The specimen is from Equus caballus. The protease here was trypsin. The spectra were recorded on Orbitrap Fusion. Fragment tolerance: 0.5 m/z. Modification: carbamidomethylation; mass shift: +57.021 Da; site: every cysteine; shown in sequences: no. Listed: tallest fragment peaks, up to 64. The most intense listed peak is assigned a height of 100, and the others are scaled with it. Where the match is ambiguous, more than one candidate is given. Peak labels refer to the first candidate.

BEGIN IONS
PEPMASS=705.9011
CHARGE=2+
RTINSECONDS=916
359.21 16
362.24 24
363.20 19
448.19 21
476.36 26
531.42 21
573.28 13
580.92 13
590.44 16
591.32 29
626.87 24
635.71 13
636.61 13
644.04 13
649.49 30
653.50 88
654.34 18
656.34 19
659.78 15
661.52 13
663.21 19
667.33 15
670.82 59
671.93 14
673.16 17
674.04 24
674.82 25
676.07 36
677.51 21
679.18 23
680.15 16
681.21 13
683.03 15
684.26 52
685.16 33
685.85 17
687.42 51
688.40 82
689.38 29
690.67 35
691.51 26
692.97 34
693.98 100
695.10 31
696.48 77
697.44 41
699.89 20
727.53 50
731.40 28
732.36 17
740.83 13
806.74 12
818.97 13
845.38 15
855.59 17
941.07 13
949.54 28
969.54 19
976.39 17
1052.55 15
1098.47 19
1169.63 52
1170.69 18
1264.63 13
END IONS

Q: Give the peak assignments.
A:
mz,ion
359.21,y3 +VLK
531.42,y5 +GD
727.53,y7 +PV
855.59,y8 +Q
969.54,y9 +N
1098.47,y10 +E
1169.63,y11 +A
649.49,y12++ +K
684.26,b6
1052.55,b10
1264.63,b12 +VL
667.33,b6-NH3
696.48,p-H2O++
1170.69,y11 M+1

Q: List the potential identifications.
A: LKAENQPVGDVLK (prob. 0.99)

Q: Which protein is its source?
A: Leucine-rich PPR motif-containing protein, mitochondrial (LRPPRC, F6YN63), residues 657 to 669 (shared; other genes: 1).

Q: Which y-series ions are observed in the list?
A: y3, y5, y7, y8, y9, y10, y11 and y12.

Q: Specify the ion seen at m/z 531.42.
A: The peak at m/z 531.42 comes from y5, that is, the last 5 residues (GDVLK), charge 1+.

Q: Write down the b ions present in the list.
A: b6, b10 and b12.